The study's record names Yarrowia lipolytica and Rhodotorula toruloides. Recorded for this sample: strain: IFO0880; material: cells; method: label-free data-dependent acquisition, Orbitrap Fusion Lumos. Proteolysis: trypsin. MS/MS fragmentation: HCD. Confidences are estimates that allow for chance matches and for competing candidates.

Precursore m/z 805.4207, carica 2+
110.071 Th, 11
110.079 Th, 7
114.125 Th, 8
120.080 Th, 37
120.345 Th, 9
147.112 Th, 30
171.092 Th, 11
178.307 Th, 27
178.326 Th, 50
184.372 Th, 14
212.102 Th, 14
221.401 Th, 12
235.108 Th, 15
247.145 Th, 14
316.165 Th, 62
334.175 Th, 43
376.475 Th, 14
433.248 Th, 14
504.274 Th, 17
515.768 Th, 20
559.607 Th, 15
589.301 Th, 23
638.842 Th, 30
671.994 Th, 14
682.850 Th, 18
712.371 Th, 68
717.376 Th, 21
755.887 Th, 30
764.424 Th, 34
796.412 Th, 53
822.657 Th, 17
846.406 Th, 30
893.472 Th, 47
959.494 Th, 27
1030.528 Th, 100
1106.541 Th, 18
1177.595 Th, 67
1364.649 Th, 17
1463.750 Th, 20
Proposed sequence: VSFVFHELFSNGVK
Posterior probability: 99%
Also possible: nothing close
Modified residues: none
Molecular formula: C77H112N18O20
Precursor error: -2.0 ppm
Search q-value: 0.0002
Neutral mass: 1608.827 Da
Order not fixed by the main ion series: S10-G12
Assignments:
147.112	y1
504.274	y5
764.424	y7
893.472	y8
1030.528	y9
515.768	y9 2+
1177.595	y10
589.301	y10 2+
638.842	y11 2+
712.371	y12 2+
755.887	y13 2+
334.175	b3
433.248	b4
717.376	b6
846.406	b7
959.494	b8
1364.649	b12
1463.750	b13
316.165	b3-H2O
796.412	parent-H2O 2+
235.108	int(SF)
247.145	int(FV)
110.071	imm. H
120.080	imm. F